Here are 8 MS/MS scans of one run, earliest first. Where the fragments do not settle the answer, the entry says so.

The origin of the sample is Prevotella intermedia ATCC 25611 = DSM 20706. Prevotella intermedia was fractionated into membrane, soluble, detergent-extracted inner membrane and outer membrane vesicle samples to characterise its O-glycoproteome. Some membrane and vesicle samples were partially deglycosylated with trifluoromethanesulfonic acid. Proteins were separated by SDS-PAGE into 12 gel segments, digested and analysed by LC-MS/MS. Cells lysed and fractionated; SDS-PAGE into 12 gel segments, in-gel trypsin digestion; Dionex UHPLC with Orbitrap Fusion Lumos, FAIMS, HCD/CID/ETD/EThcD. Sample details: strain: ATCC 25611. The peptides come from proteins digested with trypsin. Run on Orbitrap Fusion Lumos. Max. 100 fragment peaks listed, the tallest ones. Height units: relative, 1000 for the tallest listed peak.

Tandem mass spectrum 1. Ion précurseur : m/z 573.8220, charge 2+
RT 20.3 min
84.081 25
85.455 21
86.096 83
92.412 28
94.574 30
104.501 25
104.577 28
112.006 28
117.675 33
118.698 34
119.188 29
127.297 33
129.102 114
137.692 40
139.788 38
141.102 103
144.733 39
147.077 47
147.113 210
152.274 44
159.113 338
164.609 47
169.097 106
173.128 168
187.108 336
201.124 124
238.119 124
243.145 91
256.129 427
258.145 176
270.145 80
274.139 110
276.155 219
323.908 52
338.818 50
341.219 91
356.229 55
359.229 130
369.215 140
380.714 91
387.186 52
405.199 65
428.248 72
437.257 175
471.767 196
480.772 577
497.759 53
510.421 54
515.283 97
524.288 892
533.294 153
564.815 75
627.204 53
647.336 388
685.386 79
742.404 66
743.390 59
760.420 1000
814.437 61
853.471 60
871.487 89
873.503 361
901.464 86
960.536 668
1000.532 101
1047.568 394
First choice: not identified

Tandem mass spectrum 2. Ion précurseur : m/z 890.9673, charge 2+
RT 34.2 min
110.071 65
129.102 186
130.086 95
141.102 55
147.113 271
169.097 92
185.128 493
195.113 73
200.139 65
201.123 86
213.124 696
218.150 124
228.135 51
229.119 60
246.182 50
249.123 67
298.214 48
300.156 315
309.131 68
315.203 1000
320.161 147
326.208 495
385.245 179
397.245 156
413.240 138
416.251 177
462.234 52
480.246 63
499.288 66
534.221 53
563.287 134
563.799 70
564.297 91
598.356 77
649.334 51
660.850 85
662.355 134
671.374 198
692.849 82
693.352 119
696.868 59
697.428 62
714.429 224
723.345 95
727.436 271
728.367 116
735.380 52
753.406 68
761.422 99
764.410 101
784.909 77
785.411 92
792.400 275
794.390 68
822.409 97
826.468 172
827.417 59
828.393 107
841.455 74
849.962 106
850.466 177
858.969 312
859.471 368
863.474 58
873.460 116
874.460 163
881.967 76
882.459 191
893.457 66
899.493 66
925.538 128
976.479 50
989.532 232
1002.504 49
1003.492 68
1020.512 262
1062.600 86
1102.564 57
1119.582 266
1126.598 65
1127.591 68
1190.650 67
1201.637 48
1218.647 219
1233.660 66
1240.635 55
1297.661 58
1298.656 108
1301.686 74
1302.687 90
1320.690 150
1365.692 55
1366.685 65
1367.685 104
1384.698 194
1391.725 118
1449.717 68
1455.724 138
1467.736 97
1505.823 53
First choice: (ac)-GLLASGNHVEVVM(ox)TPAK
Match confidence: 0.85
Formula: C77H129N21O25S
Intensity explained: 76%
Order taken from the database: V9-E10
Peak labels:
mz,ion
315.20,y3
213.12,b2
326.21,b3
185.13,a2
859.47,precursor-64(2+)+i
858.97,precursor-64(2+)
792.40,b8
147.11,y1
1119.58,b11
1020.51,b10
989.53,y9
1218.65,b12
1384.70,y13
882.46,precursor-17(2+)
129.10,y1-18
385.25,LLAS internal
416.25,y4
826.47,y8-64
397.25,b4
1320.69,y13-64
1455.72,y14
563.29,y5
662.36,y6
925.54,y9-64
218.15,y2
693.35,y13(2+)+i
1391.73,y14-64
873.46,b9-18
728.37,y14(2+)
1367.69,y13-18+i
764.41,a8
761.42,y7
130.09,y1-17
169.10,PA internal
785.41,y15(2+)+i
564.30,y10(2+)+i
1302.69,b13-64+i
1062.60,y10-64
201.12,y2-17
660.85,y13-64(2+)
692.85,y13(2+)
784.91,y15(2+)
598.36,y6-64
881.97,precursor-18(2+)
841.46,y16(2+)
1301.69,b13-64
195.11,b2-18
563.80,y10(2+)
309.13,GNH internal
1449.72,b14-17
1003.49,b10-17
1190.65,a12
499.29,y5-64
1233.66,y12-64
110.07,imm. H
1126.60,y10
200.14,y2-18
1366.69,y13-18
697.43,y7-64
229.12,VE internal
1297.66,y12
1102.56,b11-17
141.10,PA-28 internal
1365.69,b13
1240.64,y11
649.33,y12(2+)
1002.50,b10-18
298.21,a3

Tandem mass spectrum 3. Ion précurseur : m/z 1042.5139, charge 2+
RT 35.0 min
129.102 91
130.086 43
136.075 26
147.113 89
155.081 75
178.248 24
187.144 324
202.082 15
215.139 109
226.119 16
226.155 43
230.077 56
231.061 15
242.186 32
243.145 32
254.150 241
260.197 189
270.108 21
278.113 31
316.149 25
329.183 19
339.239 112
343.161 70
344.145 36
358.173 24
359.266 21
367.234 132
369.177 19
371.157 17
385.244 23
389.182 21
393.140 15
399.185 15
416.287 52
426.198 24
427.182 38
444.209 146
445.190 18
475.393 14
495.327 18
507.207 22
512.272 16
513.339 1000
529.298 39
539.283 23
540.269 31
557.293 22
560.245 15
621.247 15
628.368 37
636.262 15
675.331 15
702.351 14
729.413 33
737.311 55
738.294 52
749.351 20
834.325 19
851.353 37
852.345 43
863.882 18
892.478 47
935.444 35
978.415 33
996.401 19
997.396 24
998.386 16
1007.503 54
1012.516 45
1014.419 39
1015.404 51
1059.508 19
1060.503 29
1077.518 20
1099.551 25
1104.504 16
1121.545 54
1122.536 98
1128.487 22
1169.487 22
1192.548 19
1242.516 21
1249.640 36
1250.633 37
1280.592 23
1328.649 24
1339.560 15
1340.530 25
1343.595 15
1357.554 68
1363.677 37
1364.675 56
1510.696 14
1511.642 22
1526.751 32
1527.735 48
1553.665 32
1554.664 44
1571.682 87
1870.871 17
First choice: TINDIYNKN(deam)DYTDPGVIK
Match confidence: 0.65
Other candidates: TINDIYN(deam)KNDYTDPGVIK (0.30)
Peak labels under the best match:
mz,ion
513.34,y5
187.14,a2
254.15,PGV internal
260.20,y2
444.21,b4
367.23,PGVI internal
215.14,b2
1122.54,y10
129.10,y1-18
147.11,y1
1571.68,b13
155.08,PG internal
343.16,IND internal
230.08,ND internal
1364.68,y12
1007.50,y9
416.29,y4
1527.74,y13
892.48,y8
1554.66,b13-17
130.09,y1-17
529.30,a5
427.18,b4-17
1250.63,y11
628.37,y6
935.44,y16(2+)
729.41,y7
243.15,NK internal
242.19,y2-18
1553.67,b13-18
540.27,b5-17
278.11,YN internal
1060.50,b9-17
136.08,imm. Y
358.17,NKN(deam) internal
426.20,b4-18
539.28,b5-18
557.29,b5
270.11,DPG internal
359.27,y3
1077.52,b9
1059.51,b9-18
369.18,DPGV internal
329.18,b3
1192.55,b10
371.16,TDPG internal
202.08,ND-28 internal
231.06,N(deam)D internal
1510.70,y13-17
702.35,b6-18

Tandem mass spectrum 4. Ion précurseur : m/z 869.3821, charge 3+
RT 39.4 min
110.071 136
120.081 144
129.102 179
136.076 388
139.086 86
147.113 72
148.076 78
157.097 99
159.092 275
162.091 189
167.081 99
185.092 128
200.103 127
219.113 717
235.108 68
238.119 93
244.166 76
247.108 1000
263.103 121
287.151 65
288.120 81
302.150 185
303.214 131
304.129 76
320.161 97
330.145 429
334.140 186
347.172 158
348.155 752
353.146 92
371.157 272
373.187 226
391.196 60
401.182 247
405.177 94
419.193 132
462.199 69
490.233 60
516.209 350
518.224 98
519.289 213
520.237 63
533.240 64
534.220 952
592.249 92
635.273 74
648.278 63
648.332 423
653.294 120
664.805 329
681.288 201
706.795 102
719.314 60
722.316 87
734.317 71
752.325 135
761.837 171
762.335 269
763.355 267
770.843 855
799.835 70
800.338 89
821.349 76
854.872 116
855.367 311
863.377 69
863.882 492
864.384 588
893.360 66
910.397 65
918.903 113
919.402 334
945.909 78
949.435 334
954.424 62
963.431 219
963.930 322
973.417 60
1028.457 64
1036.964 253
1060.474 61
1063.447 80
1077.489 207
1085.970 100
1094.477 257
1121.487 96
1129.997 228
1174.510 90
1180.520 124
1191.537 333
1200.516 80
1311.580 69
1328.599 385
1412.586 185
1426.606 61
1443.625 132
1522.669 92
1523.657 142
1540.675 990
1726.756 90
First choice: (+26)-YGTADFAQWPDHNQWDESERK
Match confidence: 0.90
Intensity explained: 85%
Order taken from the database: Y1-G2, S18-E19
Peak labels:
mz,ion
247.11,b2
1540.68,y12
534.22,b5
770.84,y12(2+)
348.16,b3
219.11,a2
864.38,y13(2+)+i
863.88,y13(2+)
330.15,b3-18
648.33,y5
136.08,imm. Y
1328.60,y10
516.21,b5-18
919.40,y14-17(2+)
949.44,y7
1191.54,y9
664.81,y10(2+)
963.93,y15(2+)+i
855.37,y13-17(2+)
159.09,imm. W
762.34,y12-17(2+)
763.36,y6
1094.48,y17(2+)
1036.96,y16(2+)
401.18,b4-18
1130.00,y18(2+)
963.43,y15(2+)
519.29,y4
1077.49,y8
681.29,b6
162.09,a1
334.14,ADF internal
129.10,y1-18
761.84,y12-18(2+)
347.17,FAQ internal
120.08,imm. F
1523.66,y12-17
110.07,imm. H
752.33,b7
1443.63,y11
419.19,b4
303.21,y2
200.10,AQ internal
1180.52,y19(2+)
263.10,DF internal
653.29,a6
854.87,y13-18(2+)
918.90,y14-18(2+)
1085.97,y17-17(2+)
320.16,a3
1121.49,y18-17(2+)
405.18,ADFA internal
1522.67,y12-18
592.25,PDHNQ internal
1174.51,y9-17
1726.76,y13
722.32,y11(2+)
288.12,TAD internal
1200.52,y20-17(2+)
147.11,y1
734.32,b7-18
863.38,precursor-18(3+)
1311.58,y10-17
462.20,DFAQ internal
235.11,DF-28 internal
1028.46,y16-17(2+)
954.42,y15-18(2+)
1426.61,y11-17
1060.47,y8-17
391.20,a4

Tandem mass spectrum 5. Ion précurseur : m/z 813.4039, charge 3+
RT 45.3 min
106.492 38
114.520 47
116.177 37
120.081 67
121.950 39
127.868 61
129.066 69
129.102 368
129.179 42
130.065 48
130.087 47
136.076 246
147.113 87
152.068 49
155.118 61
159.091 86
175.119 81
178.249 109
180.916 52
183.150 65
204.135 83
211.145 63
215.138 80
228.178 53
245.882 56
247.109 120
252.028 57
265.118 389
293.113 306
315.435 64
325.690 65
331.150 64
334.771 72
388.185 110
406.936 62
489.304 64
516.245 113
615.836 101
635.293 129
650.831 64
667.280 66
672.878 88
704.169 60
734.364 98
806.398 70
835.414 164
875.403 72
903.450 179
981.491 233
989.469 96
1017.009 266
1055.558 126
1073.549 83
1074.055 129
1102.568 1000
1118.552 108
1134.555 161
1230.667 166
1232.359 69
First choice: EYLAGVEW(diox)DIKPGITVSMGGQR
Match confidence: 0.35
Peak labels:
mz,ion
1102.57,y11
265.12,a2
293.11,b2
1017.01,y19(2+)
136.08,imm. Y
981.49,y18(2+)
903.45,y16(2+)
1230.67,y12
835.41,y8
635.29,y6
1074.06,y20(2+)+i
516.25,b5-18
388.19,b3-18
615.84,y12(2+)
734.36,y7
159.09,imm. W
1073.55,y20(2+)
175.12,y1
215.14,IT internal
129.07,AG internal

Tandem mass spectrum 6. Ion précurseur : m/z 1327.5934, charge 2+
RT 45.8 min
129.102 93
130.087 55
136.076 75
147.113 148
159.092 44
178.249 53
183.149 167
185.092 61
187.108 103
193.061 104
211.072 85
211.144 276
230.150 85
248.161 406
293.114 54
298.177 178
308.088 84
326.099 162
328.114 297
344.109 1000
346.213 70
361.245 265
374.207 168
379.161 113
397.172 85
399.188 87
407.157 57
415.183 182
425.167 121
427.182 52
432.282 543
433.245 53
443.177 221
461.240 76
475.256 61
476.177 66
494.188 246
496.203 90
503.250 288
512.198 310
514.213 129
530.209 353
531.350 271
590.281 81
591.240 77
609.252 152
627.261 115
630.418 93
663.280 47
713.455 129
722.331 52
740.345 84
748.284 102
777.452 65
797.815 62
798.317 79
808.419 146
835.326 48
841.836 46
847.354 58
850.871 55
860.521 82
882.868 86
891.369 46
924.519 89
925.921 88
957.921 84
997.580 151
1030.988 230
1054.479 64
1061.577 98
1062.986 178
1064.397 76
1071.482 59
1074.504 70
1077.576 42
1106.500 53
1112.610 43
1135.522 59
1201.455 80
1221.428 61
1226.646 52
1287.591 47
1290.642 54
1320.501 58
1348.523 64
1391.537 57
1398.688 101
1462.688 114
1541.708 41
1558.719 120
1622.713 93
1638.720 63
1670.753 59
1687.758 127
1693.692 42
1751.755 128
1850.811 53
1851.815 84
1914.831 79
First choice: (ac)-EGDVSPLYEC(cam)GDNDHFM(ox)VVALTK
Match confidence: 0.85
Formula: C114H172N28O41S2
Intensity explained: 70%
Order taken from the database: E1-D3, G11-D12, N13-D14
Peak labels:
mz,ion
344.11,b3
432.28,y4
248.16,y2
530.21,b5
512.20,b5-18
503.25,PLYE internal
211.14,PL internal
531.35,y5
361.25,y3
1030.99,y18-64(2+)
443.18,b4
415.18,a4
298.18,SPL internal
1062.99,y18(2+)
374.21,PLY internal
183.15,PL-28 internal
326.10,b3-18
609.25,b6-18
997.58,y9-64
147.11,y1
713.46,y7-64
1751.76,y15
425.17,b4-18
1558.72,y14-64
627.26,b6
1462.69,y13
187.11,VS internal
1061.58,y9
1622.71,y14
129.10,y1-18
630.42,y6
924.52,y8
925.92,y16-64(2+)
399.19,DVSP internal
230.15,y2-18
211.07,b2-18
740.35,b7
957.92,y16(2+)
860.52,y8-64
1914.83,y16
461.24,SPLY internal
136.08,imm. Y
1074.50,y19-64(2+)
777.45,y7
1054.48,y18-17(2+)
185.09,SP internal
130.09,y1-17
1290.64,y11
293.11,YE internal
1106.50,y19(2+)
722.33,b7-18
1226.65,y11-64
663.28,PLYEC(cam) internal
1112.61,y10-64

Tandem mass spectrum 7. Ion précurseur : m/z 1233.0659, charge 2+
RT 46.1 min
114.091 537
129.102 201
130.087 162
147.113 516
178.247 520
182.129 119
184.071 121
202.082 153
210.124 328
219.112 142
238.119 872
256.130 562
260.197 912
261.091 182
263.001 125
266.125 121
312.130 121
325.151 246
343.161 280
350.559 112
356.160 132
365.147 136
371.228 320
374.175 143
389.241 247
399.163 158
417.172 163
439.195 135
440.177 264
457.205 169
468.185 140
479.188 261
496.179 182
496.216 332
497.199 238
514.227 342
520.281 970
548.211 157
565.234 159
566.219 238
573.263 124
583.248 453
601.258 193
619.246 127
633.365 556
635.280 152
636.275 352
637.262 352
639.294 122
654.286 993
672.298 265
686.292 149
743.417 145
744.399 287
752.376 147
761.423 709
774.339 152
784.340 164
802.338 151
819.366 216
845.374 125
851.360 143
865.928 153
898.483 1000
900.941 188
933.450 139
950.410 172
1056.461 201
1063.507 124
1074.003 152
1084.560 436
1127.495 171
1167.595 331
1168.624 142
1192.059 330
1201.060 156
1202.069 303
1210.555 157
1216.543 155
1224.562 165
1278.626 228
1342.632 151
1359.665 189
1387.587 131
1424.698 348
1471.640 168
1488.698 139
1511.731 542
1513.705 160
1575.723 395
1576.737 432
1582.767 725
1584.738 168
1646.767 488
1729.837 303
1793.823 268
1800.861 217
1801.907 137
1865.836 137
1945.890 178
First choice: (ac)-VNSGGGSAFASEQM(ox)WHQIMELK
Match confidence: 0.75
Peak labels:
mz,ion
898.48,y7
654.29,b8-18
520.28,y4
260.20,y2
238.12,b2-18
1582.77,y13-64
761.42,y6
256.13,b2
633.37,y5
1511.73,y12-64
114.09,a1
147.11,y1
1646.77,y13
583.25,b7-18
1084.56,y8
1576.74,y12+i
1575.72,y12
1424.70,y11-64
514.23,b6
496.22,b6-18
1167.60,y9-64
371.23,y3-18
1729.84,y14-64
744.40,y6-17
343.16,b3
1793.82,y14
672.30,b8
440.18,b5-17
389.24,y3
325.15,b3-18
497.20,b6-17
819.37,b9
129.10,y1-18
601.26,b7
1359.67,y10
261.09,ME internal
457.21,b5
1224.56,precursor-17(2+)
130.09,y1-17
1201.06,precursor-64(2+)
202.08,NS internal
802.34,b9-17
1342.63,y10-17
743.42,y6-18
374.18,IME internal
219.11,AF internal
1488.70,y11
439.20,b5-18
573.26,a7
266.13,HQ internal
184.07,NS-18 internal

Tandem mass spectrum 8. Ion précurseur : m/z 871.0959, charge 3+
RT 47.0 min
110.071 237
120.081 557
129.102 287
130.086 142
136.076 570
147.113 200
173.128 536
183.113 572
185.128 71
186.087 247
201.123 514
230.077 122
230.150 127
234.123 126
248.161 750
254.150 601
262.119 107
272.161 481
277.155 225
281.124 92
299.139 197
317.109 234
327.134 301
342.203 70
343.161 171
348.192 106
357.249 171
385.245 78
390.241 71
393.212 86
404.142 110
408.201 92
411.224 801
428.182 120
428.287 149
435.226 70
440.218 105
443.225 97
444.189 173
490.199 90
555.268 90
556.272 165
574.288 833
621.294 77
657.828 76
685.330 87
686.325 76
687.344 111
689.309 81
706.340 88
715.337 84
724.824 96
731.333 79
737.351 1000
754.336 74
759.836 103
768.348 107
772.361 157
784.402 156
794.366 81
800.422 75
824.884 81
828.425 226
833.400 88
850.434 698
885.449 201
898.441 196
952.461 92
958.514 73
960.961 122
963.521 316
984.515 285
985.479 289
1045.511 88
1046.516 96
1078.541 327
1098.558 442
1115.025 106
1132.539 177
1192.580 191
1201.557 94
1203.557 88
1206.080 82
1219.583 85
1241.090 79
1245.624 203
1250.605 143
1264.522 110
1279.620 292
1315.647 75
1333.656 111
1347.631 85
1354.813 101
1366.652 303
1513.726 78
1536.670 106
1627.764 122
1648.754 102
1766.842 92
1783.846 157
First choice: ISALYE(me)HGVNFSSNDLLYYYTK
Match confidence: 0.90
Formula: C122H175N27O37
Intensity explained: 79%
Order taken from the database: I1-S2, Y5-E6
Peak labels:
mz,ion
737.35,y5
574.29,y4
411.22,y3
248.16,y2
850.43,y6
254.15,b3-18
183.11,b2-18
136.08,imm. Y
120.08,imm. F
173.13,a2
201.12,b2
272.16,b3
1098.56,b10
1078.54,y8
963.52,y7
1366.65,y11
327.13,YY internal
1279.62,y10
129.10,y1-18
984.52,b9
110.07,imm. H
317.11,SND internal
828.43,b7
277.16,LY internal
1245.62,b11
885.45,b8
147.11,y1
299.14,YY-28 internal
1192.58,y9
444.19,YE(me)H internal
357.25,a4
343.16,NDL internal
556.27,y4-18
1783.85,y15
130.09,y1-17
230.15,y2-18
234.12,NF-28 internal
960.96,y16(2+)
230.08,ND internal
1627.76,y13
428.18,YYT internal
404.14,SSND internal
262.12,NF internal
348.19,ALY internal
440.22,LYY internal
1648.75,b15
443.23,b8(2+)
1766.84,y15-17
408.20,HGVN internal
281.12,E(me)H internal
490.20,YYY internal
833.40,y6-17
393.21,y3-18
1206.08,y20(2+)
824.88,b15(2+)
1241.09,y21-17(2+)
1513.73,y12
385.25,b4
657.83,b12-18(2+)
185.13,AL internal
390.24,LLY internal
435.23,SALY internal
342.20,DLL internal